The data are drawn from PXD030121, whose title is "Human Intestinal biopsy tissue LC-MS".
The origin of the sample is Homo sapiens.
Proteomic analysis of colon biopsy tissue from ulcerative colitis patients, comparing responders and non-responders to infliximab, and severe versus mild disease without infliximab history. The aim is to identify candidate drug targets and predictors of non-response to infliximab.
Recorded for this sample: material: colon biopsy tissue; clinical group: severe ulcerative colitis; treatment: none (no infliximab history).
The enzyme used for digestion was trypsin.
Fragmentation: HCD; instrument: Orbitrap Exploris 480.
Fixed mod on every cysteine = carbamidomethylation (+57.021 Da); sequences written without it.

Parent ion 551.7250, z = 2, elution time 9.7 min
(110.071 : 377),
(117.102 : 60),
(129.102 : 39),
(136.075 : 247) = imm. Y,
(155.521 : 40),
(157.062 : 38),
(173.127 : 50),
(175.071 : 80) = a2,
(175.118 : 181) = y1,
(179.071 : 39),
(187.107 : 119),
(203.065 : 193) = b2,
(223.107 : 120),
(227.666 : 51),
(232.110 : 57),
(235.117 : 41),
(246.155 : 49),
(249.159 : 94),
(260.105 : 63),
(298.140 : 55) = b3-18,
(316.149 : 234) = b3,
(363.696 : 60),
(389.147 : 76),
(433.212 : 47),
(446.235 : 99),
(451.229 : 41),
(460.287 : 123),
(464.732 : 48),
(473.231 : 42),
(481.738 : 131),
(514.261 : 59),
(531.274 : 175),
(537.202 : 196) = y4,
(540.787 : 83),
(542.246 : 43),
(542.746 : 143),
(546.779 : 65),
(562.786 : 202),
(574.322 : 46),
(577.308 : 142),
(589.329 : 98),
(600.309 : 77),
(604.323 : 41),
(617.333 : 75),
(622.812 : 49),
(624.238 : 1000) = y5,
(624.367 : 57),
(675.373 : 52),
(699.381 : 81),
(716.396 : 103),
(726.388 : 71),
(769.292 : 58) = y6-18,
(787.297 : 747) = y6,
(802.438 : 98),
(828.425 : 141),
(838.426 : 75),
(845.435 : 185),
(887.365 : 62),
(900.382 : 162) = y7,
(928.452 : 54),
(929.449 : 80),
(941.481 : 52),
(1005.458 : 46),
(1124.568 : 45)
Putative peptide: SDLYSSCDR
Confidence in the match: confident, 99%
Modified residues: only the fixed ones | Elemental formula: C43H67N13O19S | Monoisotopic mass: 1101.4397 Da | Matched intensity: 42% | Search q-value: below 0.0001 | Protein: RNA binding motif protein, X-linked-like-1 (RBMXL1, Q96E39) | Species: Homo sapiens